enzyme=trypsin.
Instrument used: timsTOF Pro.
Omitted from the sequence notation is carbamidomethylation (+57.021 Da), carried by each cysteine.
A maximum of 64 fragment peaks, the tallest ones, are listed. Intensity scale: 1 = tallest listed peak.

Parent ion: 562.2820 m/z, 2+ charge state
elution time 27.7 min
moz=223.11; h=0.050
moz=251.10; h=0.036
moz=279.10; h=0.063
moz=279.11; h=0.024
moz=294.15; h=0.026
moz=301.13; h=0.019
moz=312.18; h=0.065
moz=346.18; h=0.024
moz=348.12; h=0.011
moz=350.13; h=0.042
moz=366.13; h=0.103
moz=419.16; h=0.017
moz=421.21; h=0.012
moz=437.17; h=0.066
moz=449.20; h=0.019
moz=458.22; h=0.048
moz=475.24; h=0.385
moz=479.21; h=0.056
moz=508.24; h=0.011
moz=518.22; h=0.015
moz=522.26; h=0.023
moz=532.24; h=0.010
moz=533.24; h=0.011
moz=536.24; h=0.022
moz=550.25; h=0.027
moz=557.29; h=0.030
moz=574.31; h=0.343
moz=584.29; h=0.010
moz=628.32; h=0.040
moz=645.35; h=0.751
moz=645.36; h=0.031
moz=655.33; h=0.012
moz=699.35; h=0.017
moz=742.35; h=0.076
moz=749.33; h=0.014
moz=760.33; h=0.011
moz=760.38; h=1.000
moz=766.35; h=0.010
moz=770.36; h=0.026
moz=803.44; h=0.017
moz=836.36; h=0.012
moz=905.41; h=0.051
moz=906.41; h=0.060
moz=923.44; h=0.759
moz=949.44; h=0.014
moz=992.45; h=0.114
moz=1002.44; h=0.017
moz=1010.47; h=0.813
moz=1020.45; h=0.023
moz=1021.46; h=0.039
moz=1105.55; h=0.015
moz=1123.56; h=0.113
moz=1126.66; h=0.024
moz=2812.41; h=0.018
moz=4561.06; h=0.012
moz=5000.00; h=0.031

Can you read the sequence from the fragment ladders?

Converting the precursor at m/z 562.2820 (2+) to neutral mass gives 1122.549 Da.

y ladder (C-terminus first), start = water + proton (19.018):
y2 312.18: +293.16 = a gap that fits H + R (order open)
y3 475.24: +163.06 = Y
y4 574.31: +99.07 = V
y5 645.35: +71.04 = A
y6 760.38: +115.03 = D
y7 923.44: +163.06 = Y
y8 1010.47: +87.03 = S
From the final y ion to the full peptide (MH+): 113.09 = L/I

b ions read from the N-terminal end; the starting point is a proton (1.007):
b(n) 479.21: +478.20 = residues not identified by this step
b(n) 550.25: +71.04 = A
b(n) 949.44: +399.19 = residues not identified by this step
Last b ion to MH+ minus water: 156.11 = R

From b 949.44, y 312.18 and the neutral mass: 137.06 = H

Matched peptide: LSYDAVYHR. Calculated mass: 1122.546 Da. The masses do not tell L from I, so that choice is not read from the ladders.

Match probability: 99%
Peak assignments: int. SY-CO at 223.11; int. SY at 251.10; int. YD at 279.10; int. YH at 301.13; y2 at 312.18; b3-H2O at 346.18; int. SYD-H2O at 348.12; int. YDA at 350.13; int. SYD at 366.13; int. SYDA at 437.17; int. YDAV at 449.20; y3-NH3 at 458.22; y3 at 475.24; b4 at 479.21; a5 at 522.26; b5-H2O at 532.24; b5 at 550.25; y4-NH3 at 557.29; y4 at 574.31; y5-NH3 at 628.32; y5 at 645.35; y6 at 760.38; y7-NH3 at 906.41; y7 at 923.44; b8 at 949.44; y8-H2O at 992.45; y8 at 1010.47; precursor at 1123.56